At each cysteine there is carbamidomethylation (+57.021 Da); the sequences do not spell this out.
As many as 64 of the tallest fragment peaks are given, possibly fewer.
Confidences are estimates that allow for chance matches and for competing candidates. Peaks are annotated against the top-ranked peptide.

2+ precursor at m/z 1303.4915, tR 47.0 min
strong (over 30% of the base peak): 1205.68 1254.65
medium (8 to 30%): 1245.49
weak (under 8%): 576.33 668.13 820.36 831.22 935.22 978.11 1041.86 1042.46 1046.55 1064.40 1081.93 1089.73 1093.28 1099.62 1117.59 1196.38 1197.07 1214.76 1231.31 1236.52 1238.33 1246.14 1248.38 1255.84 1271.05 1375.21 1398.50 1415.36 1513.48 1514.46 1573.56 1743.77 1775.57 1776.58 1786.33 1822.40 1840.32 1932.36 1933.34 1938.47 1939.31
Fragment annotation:
m/z 1254.65: parent-H3PO4++
m/z 1231.31: y10
m/z 1513.48: y12
m/z 1939.31: y15 isotope
m/z 1093.28: b8
m/z 1938.47: y15
m/z 1840.32: y15-H3PO4
m/z 1415.36: y12-H3PO4
m/z 1099.62: y18-H3PO4++
m/z 1375.21: b10
m/z 1041.86: y17-H3PO4++
m/z 820.36: y7
m/z 1932.36: b15-H3PO4
m/z 935.22: y8
m/z 1514.46: y12 isotope
m/z 1786.33: b13
m/z 1933.34: b15-H3PO4 isotope
m/z 1248.38: y11-H3PO4
Peptide candidates: {"FYDEIYFDS(ph)DS(ph)EDEDKTVTK": "99%"}
Modifications: phosphorylation on S9 and phosphorylation on S11; Theoretical neutral mass: 2604.9710 Da; Precursor mass error: -1.0 ppm; Intensity explained: 63%; From protein: E2F-associated phosphoprotein (Eapp, Q5BU09); Location: 101-120; Residues whose order the peaks leave open: F1-I5, Y6-D8, S9-D10, S11-E12, E14-K20

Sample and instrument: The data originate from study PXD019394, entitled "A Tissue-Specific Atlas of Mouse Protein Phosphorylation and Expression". The biological source of the sample is Mus musculus. Tissue protein extracts separated by SDS-PAGE (65 µg), gel slices digested in-gel with trypsin; phosphopeptides enriched by SCX fractionation and IMAC; LC-MS/MS on LTQ-Velos-Orbitrap. Sample details: run type: fraction series; material: testis; extract: phosphopeptides, SCX-IMAC enrichment; fraction: 4. The peptides result from digestion with trypsin. The fragments were produced by CID. Fragment tolerance: 0.5 m/z.